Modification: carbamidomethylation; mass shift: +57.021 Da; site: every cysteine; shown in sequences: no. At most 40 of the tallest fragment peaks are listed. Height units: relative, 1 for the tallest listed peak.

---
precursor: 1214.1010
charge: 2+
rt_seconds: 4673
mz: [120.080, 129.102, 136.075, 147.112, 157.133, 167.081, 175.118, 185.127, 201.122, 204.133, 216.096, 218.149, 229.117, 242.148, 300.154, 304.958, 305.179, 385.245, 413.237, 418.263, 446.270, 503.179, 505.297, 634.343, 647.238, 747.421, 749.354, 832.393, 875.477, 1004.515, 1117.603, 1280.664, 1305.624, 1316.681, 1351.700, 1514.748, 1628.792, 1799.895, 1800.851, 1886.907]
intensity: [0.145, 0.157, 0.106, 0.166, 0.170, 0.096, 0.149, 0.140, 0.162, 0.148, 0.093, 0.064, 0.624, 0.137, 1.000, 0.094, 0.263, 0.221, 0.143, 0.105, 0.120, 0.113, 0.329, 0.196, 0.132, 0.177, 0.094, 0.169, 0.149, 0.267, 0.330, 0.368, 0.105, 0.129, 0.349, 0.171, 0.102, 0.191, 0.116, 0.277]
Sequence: VEAIQSGNNYAYLEQLESLSAK
Estimated probability: 99%
PTMs: none | Molecular formula: C106H167N27O38 | Theoretical neutral mass: 2426.1965 Da | Matched intensity: 76% | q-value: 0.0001 | Source protein: Lysine-specific demethylase 5A (Kdm5a, Q3UXZ9) | Protein's organism: Mus musculus
Peak assignments: 147.112 = y_1+, 218.149 = y_2+, 305.179 = y_3+, 418.263 = y_4+, 505.297 = y_5+, 634.343 = y_6+, 747.421 = y_7+, 875.477 = y_8+, 1004.515 = y_9+, 1117.603 = y_10+, 1280.664 = y_11+, 1351.700 = y_12+, 1628.792 = y_14+, 1886.907 = y_17+, 229.117 = b_2+, 300.154 = b_3+, 413.237 = b_4+, 129.102 = y_1-H2O+, 201.122 = a_2+, 385.245 = a_4+, 157.133 = int(AI-CO), 185.127 = int(AI), 216.096 = int(QS), 242.148 = int(IQ), 136.075 = immonium Y

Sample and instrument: Species of origin: Mus musculus. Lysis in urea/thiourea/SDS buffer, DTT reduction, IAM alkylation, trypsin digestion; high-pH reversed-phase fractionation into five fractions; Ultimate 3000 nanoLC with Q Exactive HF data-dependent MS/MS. Conditions of this sample: material: male germ cells; fraction: fraction 2. Proteins were subjected to digestion with trypsin. Tandem mass spectra were obtained on Q Exactive HF by means of HCD fragmentation.